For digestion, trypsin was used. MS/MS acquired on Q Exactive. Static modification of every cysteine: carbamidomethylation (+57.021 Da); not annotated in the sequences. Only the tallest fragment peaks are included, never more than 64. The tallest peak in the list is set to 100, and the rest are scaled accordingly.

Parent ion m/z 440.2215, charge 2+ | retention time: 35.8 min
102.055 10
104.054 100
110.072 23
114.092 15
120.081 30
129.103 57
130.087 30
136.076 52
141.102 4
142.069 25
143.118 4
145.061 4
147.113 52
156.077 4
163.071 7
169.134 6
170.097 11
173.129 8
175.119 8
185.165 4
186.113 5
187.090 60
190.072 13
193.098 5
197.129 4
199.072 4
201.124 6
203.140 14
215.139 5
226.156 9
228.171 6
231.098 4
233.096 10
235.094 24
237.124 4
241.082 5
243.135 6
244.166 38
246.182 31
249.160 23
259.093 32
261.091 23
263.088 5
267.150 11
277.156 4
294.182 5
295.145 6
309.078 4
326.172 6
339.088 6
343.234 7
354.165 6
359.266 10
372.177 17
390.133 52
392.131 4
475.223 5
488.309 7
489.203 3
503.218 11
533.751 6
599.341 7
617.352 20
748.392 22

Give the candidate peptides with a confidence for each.
1. MMEEIVK [secure, 99%]

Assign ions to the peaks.
102.055 (immonium E), 104.054 (immonium M), 129.103 (y1-H2O+), 130.087 (y1-NH3+), 147.113 (y1+), 228.171 (y2-H2O+), 235.094 (a2+), 246.182 (y2+), 263.088 (b2+), 354.165 (int EEI-H2O), 359.266 (y3+), 372.177 (int EEI), 390.133 (int MEE), 392.131 (b3+), 488.309 (y4+), 503.218 (int MEEI), 599.341 (y5-H2O+), 617.352 (y5+), 748.392 (y6+)

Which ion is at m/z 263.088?
The ion b2+ accounts for m/z 263.088: the first 2 residues (MM), charge 1+.